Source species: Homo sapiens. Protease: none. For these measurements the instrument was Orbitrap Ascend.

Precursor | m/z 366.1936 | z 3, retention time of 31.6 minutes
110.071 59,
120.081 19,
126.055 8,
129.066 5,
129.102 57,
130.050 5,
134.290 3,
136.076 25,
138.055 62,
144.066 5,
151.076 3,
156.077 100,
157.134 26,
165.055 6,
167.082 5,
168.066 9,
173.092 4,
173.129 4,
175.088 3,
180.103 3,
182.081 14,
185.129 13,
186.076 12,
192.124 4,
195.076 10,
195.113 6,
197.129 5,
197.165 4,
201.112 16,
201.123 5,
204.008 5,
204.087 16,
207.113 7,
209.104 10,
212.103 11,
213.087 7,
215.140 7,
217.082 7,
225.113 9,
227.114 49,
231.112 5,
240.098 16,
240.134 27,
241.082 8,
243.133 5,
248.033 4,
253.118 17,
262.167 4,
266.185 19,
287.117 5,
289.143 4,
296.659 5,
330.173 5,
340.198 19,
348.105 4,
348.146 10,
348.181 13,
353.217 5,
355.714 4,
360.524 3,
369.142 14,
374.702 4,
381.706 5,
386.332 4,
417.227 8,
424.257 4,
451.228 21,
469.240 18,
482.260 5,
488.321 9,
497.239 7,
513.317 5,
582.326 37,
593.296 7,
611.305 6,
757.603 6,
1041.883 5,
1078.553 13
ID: QEEKIEIAH
Confidence: 99%
Elemental formula: C47H77N13O17
Error: +2.7 ppm
Protein: Lon protease homolog 2, peroxisomal (LONP2, Q86WA8)
Residues: 515-523
Residues the ladder does not order: Q1-E3
Peak identities:
y1	156.08
y2	227.11
y3	340.20
y4	469.24
y5	582.33
y6++	355.71
y2-H2O	209.10
y4-H2O	451.23
b2-H2O	240.10
b2-NH3	241.08
b3-H2O	369.14
b4-H2O	497.24
b5-NH3	611.31
immonium H	110.07